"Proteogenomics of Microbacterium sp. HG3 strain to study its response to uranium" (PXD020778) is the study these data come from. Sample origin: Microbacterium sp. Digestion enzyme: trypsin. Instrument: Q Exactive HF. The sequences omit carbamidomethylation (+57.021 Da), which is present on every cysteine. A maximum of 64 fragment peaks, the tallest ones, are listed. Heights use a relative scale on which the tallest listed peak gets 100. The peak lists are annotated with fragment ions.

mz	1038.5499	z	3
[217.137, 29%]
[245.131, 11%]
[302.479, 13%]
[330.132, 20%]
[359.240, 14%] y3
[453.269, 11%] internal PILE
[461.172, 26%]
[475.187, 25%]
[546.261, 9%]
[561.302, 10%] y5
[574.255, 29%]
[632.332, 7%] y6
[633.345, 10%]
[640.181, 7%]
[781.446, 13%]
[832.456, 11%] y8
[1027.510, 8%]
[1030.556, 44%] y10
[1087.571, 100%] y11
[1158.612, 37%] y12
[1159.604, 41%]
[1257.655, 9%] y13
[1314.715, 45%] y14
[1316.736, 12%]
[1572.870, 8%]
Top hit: M(+15.99)ITDVPILESLQSVGSIGVAGPTSLASDALR - fairly high
PTMs: oxidation on M1; Formula: C134H229N35O47S; Mass error: -1.5 ppm; Explained intensity: 52%; Backbone bonds with an ion: 9 of 30; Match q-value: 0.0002